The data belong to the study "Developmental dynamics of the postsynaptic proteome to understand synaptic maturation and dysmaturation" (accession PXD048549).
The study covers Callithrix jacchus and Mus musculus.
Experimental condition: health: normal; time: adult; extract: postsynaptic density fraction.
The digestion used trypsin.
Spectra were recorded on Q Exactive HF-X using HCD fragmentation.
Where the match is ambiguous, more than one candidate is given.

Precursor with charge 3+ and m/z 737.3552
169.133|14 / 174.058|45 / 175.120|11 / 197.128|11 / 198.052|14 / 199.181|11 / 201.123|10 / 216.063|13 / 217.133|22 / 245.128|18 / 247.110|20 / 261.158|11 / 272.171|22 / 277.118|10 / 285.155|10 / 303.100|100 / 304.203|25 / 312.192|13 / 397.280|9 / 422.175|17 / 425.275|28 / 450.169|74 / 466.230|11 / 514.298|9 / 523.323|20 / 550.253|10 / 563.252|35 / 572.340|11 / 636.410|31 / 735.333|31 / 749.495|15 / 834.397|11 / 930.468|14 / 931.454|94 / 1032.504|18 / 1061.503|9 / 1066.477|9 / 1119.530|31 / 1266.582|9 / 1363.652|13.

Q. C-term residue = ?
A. It is lysine (K).

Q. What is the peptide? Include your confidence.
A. (+42.01)-MEFLLGNPFSTPVGQC(+58.01)LEK, probability 0.99

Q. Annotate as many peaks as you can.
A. b2 (303.100) | y8 (931.454) | b3 (450.169) | b1 (174.058) | b4 (563.252) | y6 (735.333) | y10 (1119.530) | internal PF-28 (217.133) | y9 (1032.504) | internal PF (245.128) | a3 (422.175) | internal PV-28 (169.133) | y12 (1363.652) | internal FL (261.158) | internal PV (197.128) | y7 (834.397) | y8^2 (466.230) | y4 (550.253) | internal EF (277.118) | internal LGN (285.155)

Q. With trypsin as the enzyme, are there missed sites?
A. No, none.

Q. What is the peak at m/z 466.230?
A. The identity of the m/z 466.230 peak is y8^2: the last 8 residues (PVGQCLEK), charge 2+.

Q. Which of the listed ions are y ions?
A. y4, y6, y7, y8, y9, y10 and y12.

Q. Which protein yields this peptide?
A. TOM1-like protein 2 (Tom1l2, Q5SRX1, Mus musculus), residues 1 to 19; it is shared, with other genes numbering 1.